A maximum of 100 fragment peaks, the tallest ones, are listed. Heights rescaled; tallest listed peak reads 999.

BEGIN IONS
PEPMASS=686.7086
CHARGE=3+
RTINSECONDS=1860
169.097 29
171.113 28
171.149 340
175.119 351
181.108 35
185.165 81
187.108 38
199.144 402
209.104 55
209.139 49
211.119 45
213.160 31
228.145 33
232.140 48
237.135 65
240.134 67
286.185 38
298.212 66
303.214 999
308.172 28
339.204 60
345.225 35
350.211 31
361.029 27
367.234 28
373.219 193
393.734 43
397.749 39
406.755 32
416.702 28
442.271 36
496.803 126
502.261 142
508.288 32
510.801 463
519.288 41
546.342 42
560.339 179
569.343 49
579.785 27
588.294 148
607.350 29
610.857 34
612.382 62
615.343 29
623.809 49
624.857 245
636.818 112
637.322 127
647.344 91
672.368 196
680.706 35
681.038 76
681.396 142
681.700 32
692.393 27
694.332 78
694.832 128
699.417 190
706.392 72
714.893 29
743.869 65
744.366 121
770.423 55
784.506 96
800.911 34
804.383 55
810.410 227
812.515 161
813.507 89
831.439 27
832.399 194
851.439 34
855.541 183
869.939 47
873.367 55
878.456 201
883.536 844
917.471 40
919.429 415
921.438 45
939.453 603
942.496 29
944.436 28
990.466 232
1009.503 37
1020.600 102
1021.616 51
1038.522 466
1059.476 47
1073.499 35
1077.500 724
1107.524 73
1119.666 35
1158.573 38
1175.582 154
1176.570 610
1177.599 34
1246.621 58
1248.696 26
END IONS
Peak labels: 175.119 = y1 +R; 303.214 = y2 +K; 519.288 = y4 +TD; 647.344 = y5 +Q; 810.410 = y6 +Y; 939.453 = y7 +E; 1038.522 = y8 +V; 1175.582 = y9 +H; 588.294 = y9 2+; 1246.621 = y10 +A; 623.809 = y10 2+; 228.145 = b2 +AR; 612.382 = b6; 699.417 = b7 +S; 350.211 = b7 2+; 406.755 = b8 2+ +I; 883.536 = b9 +A; 442.271 = b9 2+; 1020.600 = b10 +H; 510.801 = b10 2+; 1119.666 = b11 +V; 560.339 = b11 2+; 1248.696 = b12 +E; 624.857 = b12 2+; 706.392 = b13 2+ +Y; 770.423 = b14 2+ +Q; 878.456 = b16 2+ +TD; 942.496 = b17 2+ +K; 286.185 = y2-NH3; 502.261 = y4-NH3; 921.438 = y7-H2O; 579.785 = y9-NH3 2+; 211.119 = b2-NH3; 681.396 = b7-H2O; 397.749 = b8-H2O 2+; 869.939 = b16-NH3 2+; 855.541 = a9; 680.706 = precursor-H2O 3+; 681.038 = precursor-NH3 3+; 171.113 = internal-GI; 181.108 = internal-AH-CO; 209.104 = internal-AH; 209.139 = internal-HV-CO; 237.135 = internal-HV; 308.172 = internal-AHV
Best candidate: ARGITISIAHVEYQTDKR
How sure: very high
PTMs: none | Chemical formula: C89H148N28O28 | Calculated mass: 2057.1018 Da | Cleavages seen: 12 of 17 | Neutral mass: 2057.104 Da

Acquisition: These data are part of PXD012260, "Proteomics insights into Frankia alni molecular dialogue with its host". Sampled organism(s): Frankia alni ACN14a. The sample: strain: ACN14a. Protein digestion was performed with trypsin. Instrument: Q Exactive.